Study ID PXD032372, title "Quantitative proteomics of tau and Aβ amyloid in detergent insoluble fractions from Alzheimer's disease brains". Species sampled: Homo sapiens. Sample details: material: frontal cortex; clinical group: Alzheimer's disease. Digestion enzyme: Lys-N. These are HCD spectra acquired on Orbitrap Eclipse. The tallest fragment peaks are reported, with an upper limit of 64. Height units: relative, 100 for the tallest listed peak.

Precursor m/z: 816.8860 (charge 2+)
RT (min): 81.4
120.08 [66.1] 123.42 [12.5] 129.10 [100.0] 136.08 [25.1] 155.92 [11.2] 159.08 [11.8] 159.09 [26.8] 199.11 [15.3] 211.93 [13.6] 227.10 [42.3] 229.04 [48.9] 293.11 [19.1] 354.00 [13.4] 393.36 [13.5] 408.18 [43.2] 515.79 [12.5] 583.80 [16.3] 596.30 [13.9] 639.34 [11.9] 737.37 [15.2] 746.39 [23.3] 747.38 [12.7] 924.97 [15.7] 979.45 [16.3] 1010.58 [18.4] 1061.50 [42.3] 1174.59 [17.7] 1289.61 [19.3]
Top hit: KGFNEGLWEIDNNP
Match confidence: highly likely, 90%
Modifications: none | Protein match: PC4 and SFRS1-interacting protein (PSIP1, O75475) | Protein positions: 75-88 | Taxon: Homo sapiens
Peak labels:
ion	m/z
Imm-F	120.08
b9	1061.50
Imm-W	159.09
b7	746.39
b11	1289.61
b10	1174.59